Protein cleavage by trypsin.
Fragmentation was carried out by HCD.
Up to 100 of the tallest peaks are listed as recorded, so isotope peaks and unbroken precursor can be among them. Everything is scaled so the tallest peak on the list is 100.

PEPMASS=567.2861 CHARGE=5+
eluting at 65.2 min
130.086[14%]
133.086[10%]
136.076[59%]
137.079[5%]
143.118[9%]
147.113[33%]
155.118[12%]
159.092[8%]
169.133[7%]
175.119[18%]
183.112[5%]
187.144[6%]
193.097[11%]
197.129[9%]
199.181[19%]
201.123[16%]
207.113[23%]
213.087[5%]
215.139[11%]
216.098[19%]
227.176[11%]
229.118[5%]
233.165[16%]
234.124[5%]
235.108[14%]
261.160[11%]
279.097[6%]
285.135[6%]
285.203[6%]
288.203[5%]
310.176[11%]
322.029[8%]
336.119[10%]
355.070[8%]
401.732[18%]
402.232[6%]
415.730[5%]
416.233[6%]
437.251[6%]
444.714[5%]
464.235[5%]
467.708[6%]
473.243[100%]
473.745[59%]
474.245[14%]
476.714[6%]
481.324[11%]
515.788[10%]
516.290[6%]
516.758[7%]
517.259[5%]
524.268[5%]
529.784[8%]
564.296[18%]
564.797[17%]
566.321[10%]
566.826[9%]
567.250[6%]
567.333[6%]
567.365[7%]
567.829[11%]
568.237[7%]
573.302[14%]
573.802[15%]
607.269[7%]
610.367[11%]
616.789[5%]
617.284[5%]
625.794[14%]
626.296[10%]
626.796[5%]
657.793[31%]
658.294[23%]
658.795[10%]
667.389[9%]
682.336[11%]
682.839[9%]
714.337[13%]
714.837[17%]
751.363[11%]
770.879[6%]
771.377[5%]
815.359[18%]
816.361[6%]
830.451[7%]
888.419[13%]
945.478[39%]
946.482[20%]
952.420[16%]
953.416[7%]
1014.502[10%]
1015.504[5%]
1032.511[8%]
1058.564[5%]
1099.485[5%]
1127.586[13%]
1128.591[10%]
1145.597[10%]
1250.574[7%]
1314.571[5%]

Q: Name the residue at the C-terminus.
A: K, that is, lysine.

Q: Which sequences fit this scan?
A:
#1 RKPVEGYDISFLITNFHTEQM[Oxidation]YK: 99%

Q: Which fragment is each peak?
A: 147.113 is y1 +K, 310.176 is y2 +Y, 815.359 is y6, 952.420 is y7 +H, 476.714 is y7^2, 1099.485 is y8 +F, 607.269 is y9^2 +N, 1314.571 is y10 +T, 657.793 is y10^2, 714.337 is y11^2 +I, 770.879 is y12^2 +L, 285.203 is b2 +RK, 481.324 is b4 +PV, 610.367 is b5 +E, 667.389 is b6 +G, 830.451 is b7 +Y, 415.730 is b7^2, 945.478 is b8 +D, 473.243 is b8^2, 1058.564 is b9 +I, 529.784 is b9^2, 1145.597 is b10 +S, 573.302 is b10^2, 130.086 is y1-NH3, 751.363 is y6-CH4SO, 888.419 is y7-CH4SO, 444.714 is y7-CH4SO^2, 467.708 is y7-H2O^2, 1250.574 is y10-CH4SO, 625.794 is y10-CH4SO^2, 682.336 is y11-CH4SO^2, 464.235 is b8-H2O^2, 1127.586 is b10-H2O, 564.296 is b10-H2O^2, 169.133 is int PV-CO, 183.112 is int IS-H2O, 187.144 is int IT-CO, 197.129 is int PV, 199.181 is int LI-CO, 201.123 is int IS, 207.113 is int SF-CO, 215.139 is int IT, 216.098 is int TN, 227.176 is int LI, 229.118 is int VE, 233.165 is int FL-CO, 235.108 is int SF, 261.160 is int FL, 279.097 is int YD, 285.135 is int FH, 336.119 is int GYD, 136.076 is immonium Y, 137.079 is immonium Y+i, 473.745 is b8^2+i, 474.245 is b8^2+2i, 564.797 is b10-H2O^2+i, 573.802 is b10^2+i, 626.296 is y10-CH4SO^2+i, 626.796 is y10-CH4SO^2+2i, 658.294 is y10^2+i, 658.795 is y10^2+2i, 682.839 is y11-CH4SO^2+i, 714.837 is y11^2+i, 771.377 is y12^2+i, 816.361 is y6+i, 946.482 is b8+i, 953.416 is y7+i, 1128.591 is b10-H2O+i